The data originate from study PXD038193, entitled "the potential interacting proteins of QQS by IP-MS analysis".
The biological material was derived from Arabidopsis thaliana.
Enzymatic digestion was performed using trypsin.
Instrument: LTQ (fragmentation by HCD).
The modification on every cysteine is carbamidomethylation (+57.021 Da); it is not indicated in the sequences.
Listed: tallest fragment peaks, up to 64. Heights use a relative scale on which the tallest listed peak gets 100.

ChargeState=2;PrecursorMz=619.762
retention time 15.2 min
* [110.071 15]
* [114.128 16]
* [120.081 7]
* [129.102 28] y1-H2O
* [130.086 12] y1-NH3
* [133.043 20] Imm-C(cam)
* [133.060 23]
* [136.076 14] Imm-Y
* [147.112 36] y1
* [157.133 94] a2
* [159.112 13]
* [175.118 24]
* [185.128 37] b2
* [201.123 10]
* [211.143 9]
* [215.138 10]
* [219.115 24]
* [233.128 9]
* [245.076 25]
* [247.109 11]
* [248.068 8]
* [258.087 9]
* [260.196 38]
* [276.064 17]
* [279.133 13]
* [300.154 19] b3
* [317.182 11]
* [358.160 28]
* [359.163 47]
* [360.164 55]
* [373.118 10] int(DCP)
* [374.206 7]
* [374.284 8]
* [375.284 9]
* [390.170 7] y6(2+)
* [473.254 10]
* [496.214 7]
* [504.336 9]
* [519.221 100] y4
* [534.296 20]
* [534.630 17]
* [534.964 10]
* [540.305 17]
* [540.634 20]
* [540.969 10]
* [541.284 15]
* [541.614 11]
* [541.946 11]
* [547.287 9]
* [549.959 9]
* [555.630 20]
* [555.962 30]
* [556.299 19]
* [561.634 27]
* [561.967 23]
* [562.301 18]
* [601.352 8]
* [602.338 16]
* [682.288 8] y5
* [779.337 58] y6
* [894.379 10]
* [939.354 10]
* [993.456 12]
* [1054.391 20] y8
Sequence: AIDCPYPCDK (0.98)
Cleavages seen: 6 of 9; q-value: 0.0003; Neutral mass: 1237.509 Da; Order not shown by the fragments: A1-I2, P7-D9